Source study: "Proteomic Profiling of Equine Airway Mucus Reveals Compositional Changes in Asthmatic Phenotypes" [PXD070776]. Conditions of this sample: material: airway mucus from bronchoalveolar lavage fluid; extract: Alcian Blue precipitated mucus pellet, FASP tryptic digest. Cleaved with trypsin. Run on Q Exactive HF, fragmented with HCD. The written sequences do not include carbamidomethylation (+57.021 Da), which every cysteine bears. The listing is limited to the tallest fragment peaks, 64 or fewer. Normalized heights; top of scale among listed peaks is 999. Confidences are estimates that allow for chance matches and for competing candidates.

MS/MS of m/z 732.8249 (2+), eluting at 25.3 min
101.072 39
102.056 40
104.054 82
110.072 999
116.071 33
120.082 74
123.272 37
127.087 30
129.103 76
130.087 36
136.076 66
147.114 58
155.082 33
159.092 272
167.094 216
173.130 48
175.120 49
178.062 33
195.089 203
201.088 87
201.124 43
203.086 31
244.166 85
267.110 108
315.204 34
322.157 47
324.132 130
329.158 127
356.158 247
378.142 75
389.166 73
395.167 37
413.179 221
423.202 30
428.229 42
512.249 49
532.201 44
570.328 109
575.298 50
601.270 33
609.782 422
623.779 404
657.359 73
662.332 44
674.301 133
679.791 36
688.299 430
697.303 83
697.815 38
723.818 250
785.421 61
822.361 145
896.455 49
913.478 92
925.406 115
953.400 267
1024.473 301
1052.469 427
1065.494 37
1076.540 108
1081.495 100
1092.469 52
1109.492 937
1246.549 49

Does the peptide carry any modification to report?
No modification to report.

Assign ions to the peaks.
102.056 [imm E] | 104.054 [imm M] | 110.072 [imm H] | 120.082 [imm F] | 167.094 [GH-28 internal] | 195.089 [GH internal] | 201.088 [y2-18] | 267.110 [HE internal] | 324.132 [GHE internal] | 329.158 [b3] | 356.158 [y3] | 395.167 [y4-18] | 413.179 [y4] | 423.202 [VGHE internal] | 428.229 [b4] | 512.249 [y5] | 575.298 [b5] | 623.779 [b11^2] | 662.332 [b6] | 679.791 [b12-17^2] | 688.299 [b12^2] | 723.818 [prec-18^2] | 822.361 [b7] | 925.406 [a8] | 953.400 [b8] | 1024.473 [a9] | 1052.469 [b9] | 1081.495 [a10] | 1092.469 [b10-17] | 1109.492 [b10] | 1246.549 [b11]

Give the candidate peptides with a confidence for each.
#1 RGDVFSCMVGHEA, probability 99%

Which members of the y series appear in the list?
y3, y4 and y5.

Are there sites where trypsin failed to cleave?
Yes, 1: after R1.

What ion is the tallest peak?
Identity of m/z 110.072: imm H - the immonium ion of histidine.